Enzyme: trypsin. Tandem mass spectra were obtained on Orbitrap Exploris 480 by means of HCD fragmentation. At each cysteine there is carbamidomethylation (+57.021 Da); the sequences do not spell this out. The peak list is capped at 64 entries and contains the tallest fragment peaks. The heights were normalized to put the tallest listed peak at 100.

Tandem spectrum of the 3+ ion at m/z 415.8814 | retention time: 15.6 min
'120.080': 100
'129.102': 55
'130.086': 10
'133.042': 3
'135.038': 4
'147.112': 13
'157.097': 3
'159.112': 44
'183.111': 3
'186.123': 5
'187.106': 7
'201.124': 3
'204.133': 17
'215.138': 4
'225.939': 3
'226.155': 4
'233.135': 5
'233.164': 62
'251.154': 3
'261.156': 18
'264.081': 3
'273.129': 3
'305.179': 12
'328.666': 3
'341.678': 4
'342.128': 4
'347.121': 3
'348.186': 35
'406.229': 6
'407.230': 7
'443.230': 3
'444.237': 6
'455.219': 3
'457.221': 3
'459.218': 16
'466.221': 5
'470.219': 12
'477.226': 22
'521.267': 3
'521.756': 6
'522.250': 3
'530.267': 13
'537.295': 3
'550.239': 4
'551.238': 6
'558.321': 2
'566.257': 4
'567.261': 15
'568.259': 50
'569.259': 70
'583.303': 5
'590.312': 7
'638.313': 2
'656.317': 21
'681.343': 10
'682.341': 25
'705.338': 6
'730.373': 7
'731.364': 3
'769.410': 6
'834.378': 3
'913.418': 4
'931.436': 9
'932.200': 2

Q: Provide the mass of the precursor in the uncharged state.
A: Result 1244.622 Da; calc: (m/z − 1.00728) × 3.

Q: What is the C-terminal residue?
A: Lysine (K).

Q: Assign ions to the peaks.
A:
m/z 129.102: y1-H2O+
m/z 130.086: y1-NH3+
m/z 147.112: y1+
m/z 159.112: a2+
m/z 186.123: y2-H2O+
m/z 187.106: b2+
m/z 204.133: y2+
m/z 261.156: y3+
m/z 328.666: b6++
m/z 342.128: int PED
m/z 348.186: y4+
m/z 457.221: y9-H2O++
m/z 459.218: y5-H2O+
m/z 466.221: y9++
m/z 470.219: int KPED
m/z 477.226: y5+
m/z 521.267: y10-H2O++
m/z 521.756: b10++
m/z 530.267: y10++
m/z 590.312: y6+
m/z 638.313: b6-H2O+
m/z 656.317: b6+
m/z 705.338: y7+
m/z 769.410: b7+
m/z 834.378: y8+
m/z 913.418: y9-H2O+
m/z 931.436: y9+

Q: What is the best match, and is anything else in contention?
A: SVKPEDLESGGK
How sure: confident, 99%

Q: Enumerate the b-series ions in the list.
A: b2, b6, b7 and b10.

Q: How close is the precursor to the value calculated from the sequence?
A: The m/z should be 415.8822 in theory, so the error is -2.0 ppm.